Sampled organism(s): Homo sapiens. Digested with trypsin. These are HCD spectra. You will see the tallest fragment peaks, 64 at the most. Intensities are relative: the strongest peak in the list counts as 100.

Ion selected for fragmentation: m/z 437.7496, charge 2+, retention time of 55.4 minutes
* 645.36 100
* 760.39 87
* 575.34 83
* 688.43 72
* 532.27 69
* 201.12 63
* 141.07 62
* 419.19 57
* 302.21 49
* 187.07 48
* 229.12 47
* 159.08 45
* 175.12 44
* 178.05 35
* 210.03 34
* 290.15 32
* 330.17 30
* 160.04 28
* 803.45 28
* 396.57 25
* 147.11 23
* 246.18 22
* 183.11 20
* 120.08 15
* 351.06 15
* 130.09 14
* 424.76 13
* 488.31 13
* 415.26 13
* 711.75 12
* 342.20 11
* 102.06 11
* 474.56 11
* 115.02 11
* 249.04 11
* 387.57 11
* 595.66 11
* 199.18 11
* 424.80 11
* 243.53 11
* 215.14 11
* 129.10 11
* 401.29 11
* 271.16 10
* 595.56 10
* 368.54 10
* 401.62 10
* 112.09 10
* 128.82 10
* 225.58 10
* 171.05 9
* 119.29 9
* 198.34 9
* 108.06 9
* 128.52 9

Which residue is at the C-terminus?
It is lysine (K).

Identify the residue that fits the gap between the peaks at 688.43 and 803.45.
Spacing 115.02 -> aspartate (D), residue mass 115.03.

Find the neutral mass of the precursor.
That works out to 873.485 Da: (m/z − 1.00728) × 2.

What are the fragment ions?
{"147.11": "y1", "246.18": "y2", "488.31": "y4", "575.34": "y5", "688.43": "y6", "803.45": "y7", "187.07": "b2", "129.10": "y1-H2O", "130.09": "y1-NH3", "159.08": "a2", "330.17": "internal-LSE", "342.20": "internal-ELV", "102.06": "E immonium"}

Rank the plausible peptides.
ADLSELVK
How sure: 99%

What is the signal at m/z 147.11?
The m/z 147.11 peak is y1, meaning the last residue (K), charge 1+.